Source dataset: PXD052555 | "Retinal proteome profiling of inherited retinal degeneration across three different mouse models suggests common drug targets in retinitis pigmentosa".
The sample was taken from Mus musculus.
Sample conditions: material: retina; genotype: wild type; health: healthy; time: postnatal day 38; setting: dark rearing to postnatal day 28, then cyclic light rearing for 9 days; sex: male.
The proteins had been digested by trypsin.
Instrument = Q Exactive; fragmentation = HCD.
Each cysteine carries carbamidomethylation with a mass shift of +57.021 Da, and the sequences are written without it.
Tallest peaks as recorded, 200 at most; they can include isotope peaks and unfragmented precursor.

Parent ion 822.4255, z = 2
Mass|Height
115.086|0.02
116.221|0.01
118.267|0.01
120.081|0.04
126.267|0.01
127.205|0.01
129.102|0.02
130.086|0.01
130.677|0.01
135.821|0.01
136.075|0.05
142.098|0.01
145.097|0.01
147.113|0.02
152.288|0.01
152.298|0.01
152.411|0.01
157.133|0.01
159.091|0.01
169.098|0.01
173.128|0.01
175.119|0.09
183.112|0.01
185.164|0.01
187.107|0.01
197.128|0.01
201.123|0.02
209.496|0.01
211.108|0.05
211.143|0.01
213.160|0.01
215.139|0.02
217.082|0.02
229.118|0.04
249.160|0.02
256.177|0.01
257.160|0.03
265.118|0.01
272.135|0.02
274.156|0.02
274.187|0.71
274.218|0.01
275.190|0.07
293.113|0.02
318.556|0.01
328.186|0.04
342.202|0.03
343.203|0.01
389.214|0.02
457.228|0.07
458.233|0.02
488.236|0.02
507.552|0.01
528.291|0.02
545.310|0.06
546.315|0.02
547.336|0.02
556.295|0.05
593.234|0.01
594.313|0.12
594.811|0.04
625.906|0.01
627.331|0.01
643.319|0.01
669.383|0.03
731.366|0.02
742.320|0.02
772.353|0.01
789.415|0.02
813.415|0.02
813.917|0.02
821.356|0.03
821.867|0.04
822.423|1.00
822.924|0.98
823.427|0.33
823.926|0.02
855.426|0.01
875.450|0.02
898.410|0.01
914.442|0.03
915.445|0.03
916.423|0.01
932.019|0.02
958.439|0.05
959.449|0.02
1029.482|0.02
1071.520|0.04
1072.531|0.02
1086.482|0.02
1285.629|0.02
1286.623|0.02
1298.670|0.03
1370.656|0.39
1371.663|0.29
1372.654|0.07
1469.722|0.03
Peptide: [Acetyl]-SVLDVLWEDRDVR
P(correct): 99%
Modifications: acetylation on the N-terminus
Calculated mass: 1642.8315 Da
Precursor mass error: +3.0 ppm
Matched intensity: 84%
Cleavages seen: 9 of 12
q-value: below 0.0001
Source protein: BBSome complex member BBS5 (Bbs5, Q9CZQ9)
Position in protein: 2-14
Taxon: Mus musculus
Observed mass: 1642.836 Da
Order not shown by the fragments: S1-V2, W7-D9
Ions assigned: 159.091 [Imm-W], 175.119 [y1], 185.164 [int VL-CO], 201.123 [a2], 211.108 [b2-H2O], 213.160 [int VL], 229.118 [b2], 256.177 [y2-H2O], 257.160 [y2-NH3], 272.135 [int DR], 274.187 [y2], 275.190 [y2 isotope], 328.186 [int VLD], 342.202 [b3], 343.203 [b3 isotope], 389.214 [y3], 457.228 [b4], 458.233 [b4 isotope], 488.236 [y7++], 528.291 [y4-NH3], 545.310 [y4], 546.315 [y4 isotope], 556.295 [b5], 594.313 [y9++], 594.811 [y9++ isotope], 643.319 [y5-NH3], 669.383 [b6], 772.353 [y6-NH3], 813.415 [prec-H2O++], 813.917 [prec-H2O++ isotope], 822.423 [prec++], 822.924 [prec++ isotope], 823.427 [prec++ 2nd isotope], 823.926 [prec++ 3rd isotope], 958.439 [y7-NH3], 959.449 [y7-NH3 isotope], 1071.520 [y8-NH3], 1072.531 [y8-NH3 isotope], 1370.656 [b11], 1371.663 [b11 isotope], 1469.722 [b12]